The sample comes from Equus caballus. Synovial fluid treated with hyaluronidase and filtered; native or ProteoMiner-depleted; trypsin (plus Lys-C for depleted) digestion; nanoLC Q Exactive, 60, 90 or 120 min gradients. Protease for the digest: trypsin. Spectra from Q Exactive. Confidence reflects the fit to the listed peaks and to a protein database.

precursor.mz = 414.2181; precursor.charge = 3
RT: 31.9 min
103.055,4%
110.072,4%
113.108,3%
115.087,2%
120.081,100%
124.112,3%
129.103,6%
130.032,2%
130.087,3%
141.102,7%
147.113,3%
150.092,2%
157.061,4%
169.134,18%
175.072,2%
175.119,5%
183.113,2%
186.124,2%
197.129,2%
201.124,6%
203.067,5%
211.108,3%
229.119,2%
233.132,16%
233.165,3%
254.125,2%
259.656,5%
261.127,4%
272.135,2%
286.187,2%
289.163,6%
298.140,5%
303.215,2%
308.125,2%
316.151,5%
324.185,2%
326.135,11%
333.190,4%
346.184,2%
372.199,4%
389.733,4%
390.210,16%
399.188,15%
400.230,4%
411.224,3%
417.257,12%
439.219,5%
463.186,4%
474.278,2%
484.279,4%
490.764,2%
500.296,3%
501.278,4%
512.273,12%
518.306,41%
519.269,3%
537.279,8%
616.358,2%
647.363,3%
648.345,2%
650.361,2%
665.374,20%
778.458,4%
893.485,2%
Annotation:
147.113	y1+
303.215	y2+
417.257	y3+
518.306	y4+
259.656	y4++
665.374	y5+
333.190	y5++
778.458	y6+
389.733	y6++
893.485	y7+
490.764	y8++
261.127	b2+
463.186	b4+
129.103	y1-H2O+
130.087	y1-NH3+
286.187	y2-NH3+
400.230	y3-NH3+
500.296	y4-H2O+
501.278	y4-NH3+
647.363	y5-H2O+
648.345	y5-NH3+
324.185	y5-H2O++
197.129	b2-CH4SO+
399.188	b4-CH4SO+
512.273	b5-CH4SO+
233.132	a2+
175.072	internal SD-CO
183.113	internal LS-H2O
201.124	internal LS
203.067	internal SD
229.119	internal DL
298.140	internal LSD-H2O
316.151	internal LSD
372.199	internal TNR
519.269	internal FTNR
120.081	Imm-F
Best hit: M[+15.9949]LSDLFTNRK
Probability: 99%
Mods: oxidation on M1 | Chemical formula: C53H89N15O17S | Mass error: +3.5 ppm | Matched intensity: 71% | Backbone bonds with an ion: 8 of 9 | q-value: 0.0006 | Peptide ends: one end was not made by the enzyme | Order not fixed by the main ion series: M1-L2